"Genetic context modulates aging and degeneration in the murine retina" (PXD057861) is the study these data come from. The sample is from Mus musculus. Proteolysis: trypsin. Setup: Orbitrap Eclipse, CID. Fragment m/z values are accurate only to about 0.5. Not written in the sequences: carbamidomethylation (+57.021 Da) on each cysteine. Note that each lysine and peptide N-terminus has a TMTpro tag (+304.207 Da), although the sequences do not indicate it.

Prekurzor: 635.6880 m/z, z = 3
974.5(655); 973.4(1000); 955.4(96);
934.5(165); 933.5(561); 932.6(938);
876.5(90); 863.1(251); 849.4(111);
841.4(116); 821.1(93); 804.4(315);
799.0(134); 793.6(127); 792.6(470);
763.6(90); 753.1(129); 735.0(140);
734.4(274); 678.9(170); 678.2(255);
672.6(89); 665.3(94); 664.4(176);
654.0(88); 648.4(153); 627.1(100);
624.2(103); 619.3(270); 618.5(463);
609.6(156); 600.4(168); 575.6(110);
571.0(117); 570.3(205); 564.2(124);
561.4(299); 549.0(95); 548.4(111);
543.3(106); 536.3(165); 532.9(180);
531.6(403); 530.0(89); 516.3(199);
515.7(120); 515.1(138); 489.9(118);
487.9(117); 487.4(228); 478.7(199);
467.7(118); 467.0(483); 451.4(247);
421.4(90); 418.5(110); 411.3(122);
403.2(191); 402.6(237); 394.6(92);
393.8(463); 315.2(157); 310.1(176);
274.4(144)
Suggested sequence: IISWQPPEVIQQY
Match confidence: 0.99
Competing matches: n/a
PTMs: only the fixed ones; Elemental formula: C84[13C]7H138N18[15N]2O24; Precursor error: +2.8 ppm; Explained intensity: 43%; Source protein: SEC14-like protein 2 (Sec14l2, Q99J08); Position in protein: 71-83; Species: Mus musculus; Measured neutral mass: 1904.042 Da; Order not fixed by the main ion series: I1-I2, P7-V9, Q12-Y13
Identified fragments: y2 310.1 | b5(2+) 467.0 | b6(2+) 515.7 | b2 531.6 | b3-18 600.4 | b3 618.5 | b9(2+) 678.2 | b10(2+) 734.4 | b4 804.4 | y7 876.5 | b5 932.6 | b5 M+1 933.5 | y8 973.4 | y8 M+1 974.5